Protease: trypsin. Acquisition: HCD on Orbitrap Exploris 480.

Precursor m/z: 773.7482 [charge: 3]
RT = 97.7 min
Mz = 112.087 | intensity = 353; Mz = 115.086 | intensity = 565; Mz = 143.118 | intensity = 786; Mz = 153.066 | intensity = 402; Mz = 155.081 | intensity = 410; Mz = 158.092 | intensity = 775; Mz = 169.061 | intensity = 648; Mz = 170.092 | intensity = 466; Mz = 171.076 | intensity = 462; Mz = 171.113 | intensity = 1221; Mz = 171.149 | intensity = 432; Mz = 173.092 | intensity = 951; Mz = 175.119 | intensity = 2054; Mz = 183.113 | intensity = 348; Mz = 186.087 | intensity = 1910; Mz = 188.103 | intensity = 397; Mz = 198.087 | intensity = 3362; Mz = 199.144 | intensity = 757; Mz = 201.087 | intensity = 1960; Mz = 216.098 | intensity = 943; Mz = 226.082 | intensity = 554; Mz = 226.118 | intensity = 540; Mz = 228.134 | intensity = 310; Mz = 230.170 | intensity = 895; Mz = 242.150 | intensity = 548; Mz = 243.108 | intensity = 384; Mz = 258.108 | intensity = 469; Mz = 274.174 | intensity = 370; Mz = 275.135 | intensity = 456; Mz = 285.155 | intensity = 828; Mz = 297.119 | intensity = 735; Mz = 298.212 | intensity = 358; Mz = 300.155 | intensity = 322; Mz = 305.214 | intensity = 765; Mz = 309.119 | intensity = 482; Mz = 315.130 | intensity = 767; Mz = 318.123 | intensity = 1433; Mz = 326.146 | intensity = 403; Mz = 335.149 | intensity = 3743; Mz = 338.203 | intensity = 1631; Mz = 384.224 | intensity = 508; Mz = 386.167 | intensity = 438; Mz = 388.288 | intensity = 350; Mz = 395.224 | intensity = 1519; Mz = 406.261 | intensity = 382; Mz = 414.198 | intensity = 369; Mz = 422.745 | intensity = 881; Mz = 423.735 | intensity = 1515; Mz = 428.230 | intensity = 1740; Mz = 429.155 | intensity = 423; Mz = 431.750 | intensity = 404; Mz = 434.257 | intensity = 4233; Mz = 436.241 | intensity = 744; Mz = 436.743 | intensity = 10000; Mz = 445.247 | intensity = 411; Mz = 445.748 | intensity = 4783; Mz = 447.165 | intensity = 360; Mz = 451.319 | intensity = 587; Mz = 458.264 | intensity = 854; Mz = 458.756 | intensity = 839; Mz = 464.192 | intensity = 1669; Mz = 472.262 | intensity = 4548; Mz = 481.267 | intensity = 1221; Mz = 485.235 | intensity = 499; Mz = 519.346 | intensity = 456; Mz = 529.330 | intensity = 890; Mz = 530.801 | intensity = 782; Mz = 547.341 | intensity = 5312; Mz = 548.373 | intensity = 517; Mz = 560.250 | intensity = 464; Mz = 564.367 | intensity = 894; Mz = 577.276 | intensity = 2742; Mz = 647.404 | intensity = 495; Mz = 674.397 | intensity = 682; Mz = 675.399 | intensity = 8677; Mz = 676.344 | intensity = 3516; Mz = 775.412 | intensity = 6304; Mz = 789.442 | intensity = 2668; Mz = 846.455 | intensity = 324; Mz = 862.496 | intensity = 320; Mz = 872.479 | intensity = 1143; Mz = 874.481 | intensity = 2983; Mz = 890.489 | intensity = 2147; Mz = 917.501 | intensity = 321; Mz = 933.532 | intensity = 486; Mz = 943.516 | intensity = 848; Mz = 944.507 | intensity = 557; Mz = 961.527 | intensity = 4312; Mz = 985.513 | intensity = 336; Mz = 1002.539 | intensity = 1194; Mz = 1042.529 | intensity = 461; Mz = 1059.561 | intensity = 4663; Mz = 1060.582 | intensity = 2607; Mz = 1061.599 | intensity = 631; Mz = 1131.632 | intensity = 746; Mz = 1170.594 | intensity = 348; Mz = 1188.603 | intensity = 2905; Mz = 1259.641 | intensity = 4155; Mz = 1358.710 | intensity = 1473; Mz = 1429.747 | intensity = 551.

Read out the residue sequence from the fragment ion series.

Neutral mass 2318.223 Da (precursor m/z 773.7482, 3+).

y fragments, read from the C-terminus, starting with one water and one proton (19.018):
y1 175.119: +156.101 = R
y2 335.149: +160.030 = C(+57.02)
y3 464.192: +129.043 = E
y4 577.276: +113.084 = L/I
y5 676.344: +99.068 = V
y6 775.412: +99.068 = V
y7 874.481: +99.069 = V
y8 1002.539: +128.058 = Q
y9 1059.561: +57.022 = G
y10 1188.603: +129.042 = E
y11 1259.641: +71.038 = A
y12 1358.710: +99.069 = V
y13 1429.747: +71.037 = A
MH+ exceeds the last y ion by 889.48, corresponding to an open gap

b-ion ladder, read starting at the N-terminus, from a single proton (1.007):
b1 434.257: +433.250 = E with the terminal +304.21
b2 547.341: +113.084 = L/I
b3 675.399: +128.058 = Q
b4 789.442: +114.043 = N
b5 890.489: +101.047 = T
b6 961.527: +71.038 = A
b8 1131.632: +170.105 = maybe A + V, or G + L/I; order not shown

Assigned peptide [TMTpro]-ELQNTAVAEGQVVVLEC[Carbamidomethyl]R, theoretical mass 2318.222 Da. The ladders do not distinguish L from I.

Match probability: 0.99
Fragment matches: b3+ = 675.399 | y6+ = 775.412 | b2+ = 547.341 | y9+ = 1059.561 | b6+ = 961.527 | b1+ = 434.257 | y11+ = 1259.641 | y2+ = 335.149 | y5+ = 676.344 | int(NT-H2O) = 198.087 | y7+ = 874.481 | y10+ = 1188.603 | y4+ = 577.276 | b4+ = 789.442 | b5+ = 890.489 | y1+ = 175.119 | int(AE) = 201.087 | int(GQ) = 186.087 | y3+ = 464.192 | y12+ = 1358.710 | y2-NH3+ = 318.123 | int(AV) = 171.113 | y8+ = 1002.539 | b5-H2O+ = 872.479 | int(TA) = 173.092 | int(NT) = 216.098 | b2-H2O+ = 529.330 | b6-H2O+ = 943.516 | int(GQV) = 285.155 | int(AV-CO) = 143.118 | y1-NH3+ = 158.092 | int(EGQ) = 315.130 | whole tag = 305.214 | int(VV) = 199.144 | b8+ = 1131.632 | int(EGQ-H2O) = 297.119 | b6-NH3+ = 944.507 | y13+ = 1429.747 | int(LQ) = 242.150 | int(GQVV) = 384.224 | a3+ = 647.404 | a6+ = 933.532 | int(AEG) = 258.108 | y4-NH3+ = 560.250 | y9-NH3+ = 1042.529 | a2+ = 519.346 | int(AEGQ) = 386.167 | int(VV-CO) = 171.149 | int(TA-H2O) = 155.081 | int(NT-CO) = 188.103 | int(QN) = 243.108 | a1+ = 406.261 | int(EGQV) = 414.198 | y3-NH3+ = 447.165 | int(VVV) = 298.212 | imm. R-NH3 = 112.087 | y10-H2O+ = 1170.594 | y8-NH3+ = 985.513 | int(VAE) = 300.155 | a5+ = 862.496 | int(QV) = 228.134